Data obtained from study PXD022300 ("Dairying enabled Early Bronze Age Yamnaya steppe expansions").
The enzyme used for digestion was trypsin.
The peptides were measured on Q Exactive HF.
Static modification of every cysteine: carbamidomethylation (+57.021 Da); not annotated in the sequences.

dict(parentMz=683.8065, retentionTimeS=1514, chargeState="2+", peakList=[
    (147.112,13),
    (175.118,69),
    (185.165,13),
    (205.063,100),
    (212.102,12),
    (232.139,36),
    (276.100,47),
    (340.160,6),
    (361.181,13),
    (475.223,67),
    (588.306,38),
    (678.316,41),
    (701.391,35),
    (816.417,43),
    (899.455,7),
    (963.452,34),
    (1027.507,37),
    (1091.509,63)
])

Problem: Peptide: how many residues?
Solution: Number of residues: 13.

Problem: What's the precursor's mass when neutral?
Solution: Multiplying (m/z − 1.00728) by 2 gives a neutral mass of 1365.598 Da.

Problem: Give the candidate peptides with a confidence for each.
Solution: M[Oxidation]GAGAM[Oxidation]DLINEGR (confidence 99%)

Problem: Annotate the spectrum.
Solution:
| m/z | ion |
|---|---|
| 175.118 | y1 |
| 232.139 | y2 |
| 361.181 | y3 |
| 475.223 | y4 |
| 588.306 | y5 |
| 701.391 | y6 |
| 816.417 | y7 |
| 963.452 | y8 |
| 1091.509 | y10 |
| 205.063 | b2 |
| 276.100 | b3 |
| 899.455 | y8-CH4SO |
| 1027.507 | y10-CH4SO |
| 212.102 | b3-CH4SO |
| 340.160 | b5-CH4SO |

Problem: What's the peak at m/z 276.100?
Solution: What appears at m/z 276.100 is b3, namely the first 3 residues (MGA), charge 1+.

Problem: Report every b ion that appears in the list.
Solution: b2 and b3.

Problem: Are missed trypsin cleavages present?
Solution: Count: 0.

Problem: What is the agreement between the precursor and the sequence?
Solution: -2.4 ppm, based on a calculated m/z of 683.8081.